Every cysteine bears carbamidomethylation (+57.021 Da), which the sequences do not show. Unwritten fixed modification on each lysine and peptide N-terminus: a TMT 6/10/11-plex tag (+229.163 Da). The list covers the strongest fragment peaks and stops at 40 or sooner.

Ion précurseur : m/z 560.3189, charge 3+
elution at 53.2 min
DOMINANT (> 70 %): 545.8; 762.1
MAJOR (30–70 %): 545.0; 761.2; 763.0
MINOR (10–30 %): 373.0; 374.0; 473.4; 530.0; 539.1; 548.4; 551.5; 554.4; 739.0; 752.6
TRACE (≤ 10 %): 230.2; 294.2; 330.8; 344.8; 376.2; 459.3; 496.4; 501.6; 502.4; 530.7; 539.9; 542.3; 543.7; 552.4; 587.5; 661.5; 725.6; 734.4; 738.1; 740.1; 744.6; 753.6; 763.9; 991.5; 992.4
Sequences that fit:
  KTPCGEGS(fo)K 40%
Peaks accounted for:
y3+	548.4
b4++ or y2-H2O+	473.4
p-H2O+++	554.4
y5+	734.4
y7++	496.4
b2++	344.8
y7+	991.5
b1+	587.5
b1++	294.2
y7+ 13C	992.4
y1+	376.2

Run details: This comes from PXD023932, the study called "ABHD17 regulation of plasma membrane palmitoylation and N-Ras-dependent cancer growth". Sample organism: Homo sapiens. The proteins were cleaved with trypsin. Fragmentation was carried out by CID. The fragment scans are low resolution (about ±0.5 m/z).